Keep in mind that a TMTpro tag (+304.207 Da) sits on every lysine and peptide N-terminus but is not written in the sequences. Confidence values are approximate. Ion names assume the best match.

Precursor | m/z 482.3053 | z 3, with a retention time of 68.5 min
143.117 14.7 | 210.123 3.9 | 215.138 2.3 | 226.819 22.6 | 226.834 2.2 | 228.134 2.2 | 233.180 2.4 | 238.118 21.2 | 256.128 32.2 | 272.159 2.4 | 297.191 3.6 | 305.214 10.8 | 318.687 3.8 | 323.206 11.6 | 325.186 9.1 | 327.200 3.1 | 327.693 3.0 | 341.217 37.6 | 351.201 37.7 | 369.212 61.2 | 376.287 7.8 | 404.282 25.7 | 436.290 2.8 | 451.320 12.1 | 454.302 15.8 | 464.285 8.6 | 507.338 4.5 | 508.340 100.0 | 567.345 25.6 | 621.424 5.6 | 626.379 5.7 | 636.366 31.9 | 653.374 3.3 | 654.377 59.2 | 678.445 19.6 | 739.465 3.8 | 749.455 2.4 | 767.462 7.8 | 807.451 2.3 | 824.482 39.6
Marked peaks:
228.13,int(GIG)
305.21,intact tag
341.22,int(IGIG)
376.29,a1
404.28,b1
451.32,y1
508.34,y2
567.35,b2
621.42,y3
626.38,a3
636.37,b3-H2O
654.38,b3
678.45,y4
739.47,a4
749.46,b4-H2O
767.46,b4
824.48,b5
Ranking:
1. VYSIGIGK: 0.99
Matched intensity: 59%; Backbone bonds with an ion: 7 of 7; Protein: VWFA domain-containing protein (batA, Q6MJI3); Order not fixed by the main ion series: none

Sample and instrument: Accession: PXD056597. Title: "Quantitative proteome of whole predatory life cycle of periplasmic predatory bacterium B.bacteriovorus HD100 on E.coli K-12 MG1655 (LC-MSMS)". The sample under study is from Bdellovibrio bacteriovorus HD100. Recorded for this sample: strain: HD100 and K-12 MG1655; material: cell pellet; genotype: wild type; medium: Ca/HEPES buffer. The protein sample was treated with trypsin for digestion. Measured on Orbitrap Fusion Lumos.